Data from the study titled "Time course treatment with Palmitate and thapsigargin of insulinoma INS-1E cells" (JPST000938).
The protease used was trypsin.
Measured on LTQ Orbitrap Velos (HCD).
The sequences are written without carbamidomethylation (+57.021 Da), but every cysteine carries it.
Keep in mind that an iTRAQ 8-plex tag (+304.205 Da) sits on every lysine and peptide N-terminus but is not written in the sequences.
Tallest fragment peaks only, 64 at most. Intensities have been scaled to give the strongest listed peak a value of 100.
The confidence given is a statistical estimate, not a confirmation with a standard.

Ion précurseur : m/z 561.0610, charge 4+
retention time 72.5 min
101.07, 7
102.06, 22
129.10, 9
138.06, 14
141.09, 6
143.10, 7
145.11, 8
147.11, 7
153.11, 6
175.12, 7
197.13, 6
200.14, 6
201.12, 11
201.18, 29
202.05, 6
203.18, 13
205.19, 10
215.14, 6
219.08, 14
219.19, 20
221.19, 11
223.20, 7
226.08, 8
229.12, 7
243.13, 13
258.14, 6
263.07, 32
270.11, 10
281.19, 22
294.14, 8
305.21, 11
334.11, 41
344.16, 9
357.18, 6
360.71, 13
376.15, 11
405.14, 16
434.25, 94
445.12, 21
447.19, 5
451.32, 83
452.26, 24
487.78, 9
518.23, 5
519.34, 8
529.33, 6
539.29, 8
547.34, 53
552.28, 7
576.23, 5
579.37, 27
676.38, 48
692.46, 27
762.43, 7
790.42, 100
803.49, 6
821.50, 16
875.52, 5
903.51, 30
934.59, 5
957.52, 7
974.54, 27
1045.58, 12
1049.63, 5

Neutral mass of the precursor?
Mass (neutral) 2240.215 Da, computed as (m/z − 1.00728) × 4.

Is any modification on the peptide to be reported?
Yes. The peptide carries the following: oxidation on M8.

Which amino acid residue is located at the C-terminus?
K = lysine.

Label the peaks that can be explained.
101.07 -> imm Q | 102.06 -> imm E | 201.12 -> int(DL-CO) | 215.14 -> int(LE-CO) | 219.08 -> int(AM(+15.99)) | 229.12 -> int(DL) | 243.13 -> int(LE) | 263.07 -> int(M(+15.99)D) | 305.21 -> cleaved tag | 334.11 -> int(AM(+15.99)D) | 357.18 -> int(LEN) | 376.15 -> int(M(+15.99)DL) | 405.14 -> int(AAM(+15.99)D) | 434.25 -> b1 | 447.19 -> int(AM(+15.99)DL) | 451.32 -> y1 | 519.34 -> a2 | 529.33 -> b2-H2O | 547.34 -> b2 | 579.37 -> y2 | 676.38 -> b3 | 692.46 -> y3 | 762.43 -> a4 | 790.42 -> b4 | 803.49 -> y4-H2O | 821.50 -> y4 | 875.52 -> a5 | 903.51 -> b5 | 934.59 -> y5 | 957.52 -> b6-NH3 | 974.54 -> b6 | 1045.58 -> b7

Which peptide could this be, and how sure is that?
{"ELENLAAM(+15.99)DLELQK": "99%"}

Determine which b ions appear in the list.
b1, b2, b3, b4, b5, b6 and b7.

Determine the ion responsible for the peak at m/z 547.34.
m/z 547.34: b2, the first 2 residues (EL), charge 1+.